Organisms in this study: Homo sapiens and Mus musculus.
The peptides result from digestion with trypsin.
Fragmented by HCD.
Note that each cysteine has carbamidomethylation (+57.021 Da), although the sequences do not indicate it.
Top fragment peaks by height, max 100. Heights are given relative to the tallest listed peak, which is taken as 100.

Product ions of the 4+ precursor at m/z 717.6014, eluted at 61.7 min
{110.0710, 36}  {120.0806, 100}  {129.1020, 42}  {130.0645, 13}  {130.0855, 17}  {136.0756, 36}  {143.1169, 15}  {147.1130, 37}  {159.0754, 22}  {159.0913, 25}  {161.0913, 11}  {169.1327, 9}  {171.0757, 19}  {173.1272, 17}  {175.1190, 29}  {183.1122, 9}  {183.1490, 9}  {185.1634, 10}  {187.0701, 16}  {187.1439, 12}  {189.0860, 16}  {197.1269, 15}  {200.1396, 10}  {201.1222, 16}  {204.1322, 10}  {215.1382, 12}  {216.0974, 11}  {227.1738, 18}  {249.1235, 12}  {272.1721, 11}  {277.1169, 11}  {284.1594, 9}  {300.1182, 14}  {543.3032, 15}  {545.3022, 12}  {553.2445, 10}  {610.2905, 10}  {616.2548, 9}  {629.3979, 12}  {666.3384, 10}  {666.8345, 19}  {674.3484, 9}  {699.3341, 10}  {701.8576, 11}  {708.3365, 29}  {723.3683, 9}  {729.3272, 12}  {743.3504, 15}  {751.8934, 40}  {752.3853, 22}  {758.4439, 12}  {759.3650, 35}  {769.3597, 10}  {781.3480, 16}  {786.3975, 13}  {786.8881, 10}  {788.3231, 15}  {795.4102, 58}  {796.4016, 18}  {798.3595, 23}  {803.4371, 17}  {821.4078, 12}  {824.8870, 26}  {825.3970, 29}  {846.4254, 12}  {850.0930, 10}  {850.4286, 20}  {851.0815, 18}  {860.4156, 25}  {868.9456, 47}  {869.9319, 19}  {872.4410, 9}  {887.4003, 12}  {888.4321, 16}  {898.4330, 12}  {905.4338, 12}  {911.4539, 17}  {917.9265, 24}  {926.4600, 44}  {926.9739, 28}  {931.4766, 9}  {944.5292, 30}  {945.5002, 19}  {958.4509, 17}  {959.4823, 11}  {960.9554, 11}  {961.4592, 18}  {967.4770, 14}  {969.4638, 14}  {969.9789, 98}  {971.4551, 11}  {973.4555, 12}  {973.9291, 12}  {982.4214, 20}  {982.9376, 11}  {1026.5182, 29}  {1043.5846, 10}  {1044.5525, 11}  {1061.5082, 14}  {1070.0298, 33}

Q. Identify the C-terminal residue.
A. Arginine [R].

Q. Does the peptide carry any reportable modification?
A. No, nothing to report.

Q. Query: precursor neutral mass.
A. From (m/z − 1.00728) × 4 we get 2866.376 Da.

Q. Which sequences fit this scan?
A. TSEPSNLSISDFSGIQDELHHLRER
How sure: 99%
Alternative assignments: none close

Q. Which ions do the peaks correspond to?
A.
- F immonium, 120.0806
- y16++, 969.9789
- y13++, 795.4102
- y14++, 868.9456
- y15++, 926.4600
- y12++, 751.8934
- H immonium, 110.0710
- y18++, 1070.0298
- y17++, 1026.5182
- y1+, 175.1190
- b8-H2O+, 798.3595
- b2-H2O+, 171.0757
- y10++, 666.8345
- y16-NH3++, 961.4592
- int. LS-CO, 173.1272
- b9-H2O+, 911.4539
- int. LS, 201.1222
- b2+, 189.0860
- b3-H2O+, 300.1182
- y18-NH3++, 1061.5082
- y13-H2O++, 786.3975
- y8++, 545.3022
- b24+++, 898.4330
- y16-H2O++, 960.9554
- a2+, 161.0913
- y13-NH3++, 786.8881
- int. LS-H2O, 183.1122
- b6+, 616.2548
Likely co-fragmented peptide: YM(ox)HSGPVVAM(ox)VWEGLNVVK, charge 3, m/z 716.69; its peaks: y1+ 147.1130, y6+ 629.3979, y7+ 758.4439, b9+ 958.4509, y9+ 1043.5846